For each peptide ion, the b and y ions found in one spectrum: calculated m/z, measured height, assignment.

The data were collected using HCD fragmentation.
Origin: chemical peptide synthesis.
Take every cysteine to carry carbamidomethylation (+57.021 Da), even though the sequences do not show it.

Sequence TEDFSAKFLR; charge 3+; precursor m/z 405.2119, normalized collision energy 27
<peak mz="175.119" i="61"/> "y1";
<peak mz="218.139" i="10"/> "y3^2+";
<peak mz="231.098" i="115"/> "b2";
<peak mz="282.187" i="21"/> "y4^2+";
<peak mz="288.203" i="51"/> "y2";
<peak mz="317.705" i="19"/> "y5^2+";
<peak mz="346.124" i="10"/> "b3";
<peak mz="361.221" i="160"/> "y6^2+";
<peak mz="434.756" i="291"/> "y7^2+";
<peak mz="435.271" i="235"/> "y3";
<peak mz="492.269" i="1000"/> "y8^2+";
<peak mz="556.790" i="652"/> "y9^2+";
<peak mz="563.366" i="115"/> "y4";
<peak mz="634.404" i="96"/> "y5";
<peak mz="721.436" i="164"/> "y6";
<peak mz="868.504" i="15"/> "y7"

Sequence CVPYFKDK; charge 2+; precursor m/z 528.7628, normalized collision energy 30
<peak mz="147.113" i="18"/> "y1";
<peak mz="260.106" i="232"/> "b2";
<peak mz="262.140" i="26"/> "y2";
<peak mz="357.159" i="3"/> "b3";
<peak mz="390.235" i="56"/> "y3";
<peak mz="399.213" i="194"/> "y6^2+";
<peak mz="448.747" i="3"/> "y7^2+";
<peak mz="537.303" i="119"/> "y4";
<peak mz="700.366" i="55"/> "y5";
<peak mz="797.419" i="1000"/> "y6";
<peak mz="896.488" i="7"/> "y7"

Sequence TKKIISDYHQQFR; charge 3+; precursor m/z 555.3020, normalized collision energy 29
<peak mz="175.119" i="81"/> "y1";
<peak mz="230.150" i="283"/> "b2";
<peak mz="322.187" i="36"/> "y2";
<peak mz="358.185" i="184"/> "y5^2+";
<peak mz="358.245" i="52"/> "b3";
<peak mz="439.717" i="589"/> "y6^2+";
<peak mz="450.246" i="107"/> "y3";
<peak mz="471.329" i="84"/> "b4";
<peak mz="497.230" i="19"/> "y7^2+";
<peak mz="540.747" i="235"/> "y8^2+";
<peak mz="543.801" i="53"/> "b9^2+";
<peak mz="578.305" i="303"/> "y4";
<peak mz="584.413" i="37"/> "b5";
<peak mz="597.289" i="444"/> "y9^2+";
<peak mz="607.830" i="10"/> "b10^2+";
<peak mz="653.831" i="470"/> "y10^2+";
<peak mz="715.363" i="93"/> "y5";
<peak mz="717.878" i="1000"/> "y11^2+";
<peak mz="786.472" i="133"/> "b7";
<peak mz="878.427" i="54"/> "y6";
<peak mz="949.535" i="32"/> "b8";
<peak mz="993.454" i="29"/> "y7";
<peak mz="1080.486" i="145"/> "y8";
<peak mz="1193.570" i="71"/> "y9";
<peak mz="1306.654" i="14"/> "y10"

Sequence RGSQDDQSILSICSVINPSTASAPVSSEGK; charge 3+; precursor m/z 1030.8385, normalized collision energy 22
<peak mz="204.134" i="69"/> "y2";
<peak mz="333.177" i="28"/> "y3";
<peak mz="420.209" i="47"/> "y4";
<peak mz="494.228" i="30"/> "b9^2+";
<peak mz="507.241" i="103"/> "y5";
<peak mz="550.770" i="45"/> "b10^2+";
<peak mz="594.286" i="81"/> "b11^2+";
<peak mz="609.304" i="343"/> "y13^2+";
<peak mz="650.828" i="41"/> "b12^2+";
<peak mz="659.274" i="27"/> "b6";
<peak mz="666.326" i="149"/> "y14^2+";
<peak mz="703.362" i="620"/> "y7";
<peak mz="722.868" i="38"/> "y15^2+";
<peak mz="730.844" i="135"/> "b13^2+";
<peak mz="774.399" i="242"/> "y8";
<peak mz="787.333" i="44"/> "b7";
<peak mz="823.894" i="137"/> "b15^2+";
<peak mz="861.431" i="309"/> "y9";
<peak mz="874.365" i="34"/> "b8";
<peak mz="880.436" i="147"/> "b16^2+";
<peak mz="895.933" i="22"/> "y18^2+";
<peak mz="932.468" i="165"/> "y10";
<peak mz="937.457" i="201"/> "b17^2+";
<peak mz="985.984" i="43"/> "b18^2+";
<peak mz="987.449" i="256"/> "b9";
<peak mz="1033.516" i="104"/> "y11";
<peak mz="1100.533" i="254"/> "b10";
<peak mz="1115.542" i="33"/> "b21^2+";
<peak mz="1120.548" i="113"/> "y12";
<peak mz="1187.565" i="142"/> "b11";
<peak mz="1194.577" i="40"/> "b23^2+";
<peak mz="1216.620" i="17"/> "y24^2+";
<peak mz="1217.601" i="1000"/> "y13";
<peak mz="1292.637" i="32"/> "b25^2+";
<peak mz="1300.649" i="228"/> "b12";
<peak mz="1331.644" i="531"/> "y14";
<peak mz="1331.647" i="531"/> "y26^2+";
<peak mz="1444.728" i="251"/> "y15";
<peak mz="1460.680" i="74"/> "b13";
<peak mz="1543.796" i="22"/> "y16";
<peak mz="1547.712" i="39"/> "b14";
<peak mz="1630.828" i="34"/> "y17";
<peak mz="1646.780" i="75"/> "b15";
<peak mz="1759.864" i="122"/> "b16";
<peak mz="1790.859" i="44"/> "y18";
<peak mz="1873.907" i="107"/> "b17"

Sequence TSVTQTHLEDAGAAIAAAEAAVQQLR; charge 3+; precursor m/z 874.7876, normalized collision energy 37
<peak mz="175.119" i="497"/> "y1";
<peak mz="189.087" i="109"/> "b2";
<peak mz="288.155" i="44"/> "b3";
<peak mz="288.203" i="224"/> "y2";
<peak mz="322.198" i="9"/> "y5^2+";
<peak mz="389.203" i="48"/> "b4";
<peak mz="416.262" i="328"/> "y3";
<peak mz="499.251" i="60"/> "b9^2+";
<peak mz="517.262" i="30"/> "b5";
<peak mz="544.320" i="621"/> "y4";
<peak mz="556.765" i="97"/> "b10^2+";
<peak mz="592.283" i="124"/> "b11^2+";
<peak mz="618.309" i="30"/> "b6";
<peak mz="620.794" i="479"/> "b12^2+";
<peak mz="643.389" i="705"/> "y5";
<peak mz="656.312" i="593"/> "b13^2+";
<peak mz="691.831" i="550"/> "b14^2+";
<peak mz="714.426" i="992"/> "y6";
<peak mz="748.373" i="131"/> "b15^2+";
<peak mz="755.368" i="108"/> "b7";
<peak mz="783.892" i="87"/> "b16^2+";
<peak mz="785.463" i="1000"/> "y7";
<peak mz="819.410" i="35"/> "b17^2+";
<peak mz="854.929" i="12"/> "b18^2+";
<peak mz="868.452" i="135"/> "b8";
<peak mz="914.505" i="808"/> "y8";
<peak mz="985.543" i="833"/> "y9";
<peak mz="997.495" i="146"/> "b9";
<peak mz="1056.580" i="783"/> "y10";
<peak mz="1112.522" i="138"/> "b10";
<peak mz="1127.617" i="711"/> "y11";
<peak mz="1183.559" i="123"/> "b11";
<peak mz="1240.580" i="195"/> "b12";
<peak mz="1311.618" i="256"/> "b13";
<peak mz="1382.655" i="519"/> "b14";
<peak mz="1495.739" i="62"/> "b15";
<peak mz="1566.776" i="28"/> "b16";
<peak mz="1637.813" i="18"/> "b17"

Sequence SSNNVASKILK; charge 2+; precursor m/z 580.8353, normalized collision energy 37
<peak mz="147.113" i="500"/> "y1";
<peak mz="175.071" i="233"/> "b2";
<peak mz="260.197" i="340"/> "y2";
<peak mz="289.114" i="84"/> "b3";
<peak mz="373.281" i="225"/> "y3";
<peak mz="403.157" i="321"/> "b4";
<peak mz="436.782" i="17"/> "y8^2+";
<peak mz="493.803" i="41"/> "y9^2+";
<peak mz="501.376" i="83"/> "y4";
<peak mz="502.226" i="184"/> "b5";
<peak mz="537.319" i="19"/> "y10^2+";
<peak mz="573.263" i="52"/> "b6";
<peak mz="588.408" i="282"/> "y5";
<peak mz="659.445" i="1000"/> "y6";
<peak mz="758.513" i="285"/> "y7";
<peak mz="788.390" i="35"/> "b8";
<peak mz="872.556" i="203"/> "y8";
<peak mz="901.474" i="98"/> "b9";
<peak mz="986.599" i="84"/> "y9"

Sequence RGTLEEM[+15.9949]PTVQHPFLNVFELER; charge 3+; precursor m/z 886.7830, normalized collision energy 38
<peak mz="158.092" i="34"/> "b3^2+";
<peak mz="175.119" i="259"/> "y1";
<peak mz="304.162" i="35"/> "y2";
<peak mz="343.677" i="14"/> "b6^2+";
<peak mz="417.195" i="54"/> "b7^2+";
<peak mz="417.246" i="134"/> "y3";
<peak mz="428.262" i="63"/> "b4";
<peak mz="516.245" i="45"/> "b9^2+";
<peak mz="546.288" i="48"/> "y4";
<peak mz="557.304" i="162"/> "b5";
<peak mz="632.340" i="46"/> "y10^2+";
<peak mz="686.347" i="270"/> "b6";
<peak mz="693.357" i="160"/> "y5";
<peak mz="698.338" i="23"/> "b12^2+";
<peak mz="700.870" i="15"/> "y11^2+";
<peak mz="792.425" i="103"/> "y6";
<peak mz="833.382" i="282"/> "b7";
<peak mz="876.941" i="18"/> "b15^2+";
<peak mz="906.468" i="213"/> "y7";
<peak mz="1019.552" i="219"/> "y8";
<peak mz="1031.483" i="54"/> "b9";
<peak mz="1130.551" i="52"/> "b10";
<peak mz="1166.620" i="376"/> "y9";
<peak mz="1258.610" i="98"/> "b11";
<peak mz="1263.673" i="1000"/> "y10";
<peak mz="1395.669" i="22"/> "b12";
<peak mz="1400.732" i="116"/> "y11";
<peak mz="1528.791" i="26"/> "y12"

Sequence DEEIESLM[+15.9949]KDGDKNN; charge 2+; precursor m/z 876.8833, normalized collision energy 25
<peak mz="133.061" i="23"/> "y1";
<peak mz="245.077" i="268"/> "b2";
<peak mz="247.104" i="226"/> "y2";
<peak mz="374.119" i="1000"/> "b3";
<peak mz="375.199" i="254"/> "y3";
<peak mz="487.203" i="284"/> "b4";
<peak mz="490.226" i="47"/> "y4";
<peak mz="547.247" i="250"/> "y5";
<peak mz="569.264" i="92"/> "y10^2+";
<peak mz="616.246" i="164"/> "b5";
<peak mz="633.785" i="149"/> "y11^2+";
<peak mz="662.274" i="142"/> "y6";
<peak mz="690.327" i="292"/> "y12^2+";
<peak mz="703.278" i="114"/> "b6";
<peak mz="753.835" i="76"/> "b13^2+";
<peak mz="754.849" i="313"/> "y13^2+";
<peak mz="790.369" i="210"/> "y7";
<peak mz="810.857" i="797"/> "b14^2+";
<peak mz="816.362" i="78"/> "b7";
<peak mz="819.370" i="341"/> "y14^2+";
<peak mz="937.404" i="246"/> "y8";
<peak mz="963.398" i="69"/> "b8";
<peak mz="1050.488" i="131"/> "y9";
<peak mz="1137.521" i="323"/> "y10";
<peak mz="1206.519" i="151"/> "b10";
<peak mz="1266.563" i="237"/> "y11";
<peak mz="1378.568" i="95"/> "b12";
<peak mz="1379.647" i="50"/> "y12"